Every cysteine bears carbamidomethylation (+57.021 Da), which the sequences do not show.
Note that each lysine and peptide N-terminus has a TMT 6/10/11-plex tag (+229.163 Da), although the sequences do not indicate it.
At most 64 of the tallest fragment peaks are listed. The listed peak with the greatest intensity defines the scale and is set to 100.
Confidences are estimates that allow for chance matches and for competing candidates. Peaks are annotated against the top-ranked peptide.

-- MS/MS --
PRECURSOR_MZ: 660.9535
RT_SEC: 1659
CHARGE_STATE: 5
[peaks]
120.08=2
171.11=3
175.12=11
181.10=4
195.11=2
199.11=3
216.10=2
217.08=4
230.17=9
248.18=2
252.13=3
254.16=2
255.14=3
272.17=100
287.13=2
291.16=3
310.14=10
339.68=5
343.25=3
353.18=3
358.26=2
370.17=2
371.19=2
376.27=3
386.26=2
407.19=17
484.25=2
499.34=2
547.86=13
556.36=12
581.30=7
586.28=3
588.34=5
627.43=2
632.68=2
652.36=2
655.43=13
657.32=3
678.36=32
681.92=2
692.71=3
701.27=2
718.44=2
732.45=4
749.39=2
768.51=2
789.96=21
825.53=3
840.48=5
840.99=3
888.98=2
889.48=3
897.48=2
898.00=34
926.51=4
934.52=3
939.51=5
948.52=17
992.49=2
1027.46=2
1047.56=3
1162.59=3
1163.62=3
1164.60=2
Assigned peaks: 175.12 [y1] | 272.17 [y2] | 484.25 [y4] | 581.30 [y5] | 291.16 [y5++] | 678.36 [y6] | 339.68 [y6++] | 749.39 [y7] | 386.26 [b2] | 499.34 [b3] | 556.36 [b4] | 655.43 [b5] | 768.51 [b6] | 825.53 [b7] | 547.86 [b9++] | 681.92 [b13++] | 732.45 [b14++] | 789.96 [b15++] | 840.48 [b16++] | 898.00 [b17++] | 948.52 [b18++] | 254.16 [y2-H2O] | 255.14 [y2-NH3] | 370.17 [y3-NH3] | 888.98 [b17-H2O++] | 889.48 [b17-NH3++] | 939.51 [b18-H2O++] | 358.26 [a2] | 627.43 [a5] | 171.11 [internal LG] | 181.10 [internal TP-H2O] | 195.11 [internal PP] | 199.11 [internal TP] | 216.10 [internal TN] | 217.08 [internal TD] | 287.13 [internal TNA] | 310.14 [internal PPD] | 371.19 [internal TPTA] | 407.19 [internal PPPD] | 586.28 [internal PTATTN] | 230.17 [cleaved tag]
Candidates:
1) GVLGVLGLRPGGGTDTDTPTATTNAAPPPDPR, 99%
Mods: only the fixed ones | Formula: C139[13C]4H235N40[15N]O48 | Calculated mass: 3299.7313 Da | Precursor error: -0.0 ppm | Matched intensity: 86% | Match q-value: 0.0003 | Protein match: FERM domain containing kindlin 3 (FERMT3, A0A8V0X5F9) | Neutral mass: 3299.731 Da | Order not fixed by the main ion series: G1-V2, L8-R9, P10-G13, P19-A25, P29-D30

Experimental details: This one is from Gallus gallus. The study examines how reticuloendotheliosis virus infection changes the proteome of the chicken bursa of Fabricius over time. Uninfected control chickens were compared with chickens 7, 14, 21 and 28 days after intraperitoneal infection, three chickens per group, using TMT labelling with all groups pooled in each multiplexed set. Sample conditions: strain: specific-pathogen-free chicken; material: bursa of Fabricius; fraction: 8. The digestion used trypsin. Spectra from Q Exactive Plus, fragmentation method HCD.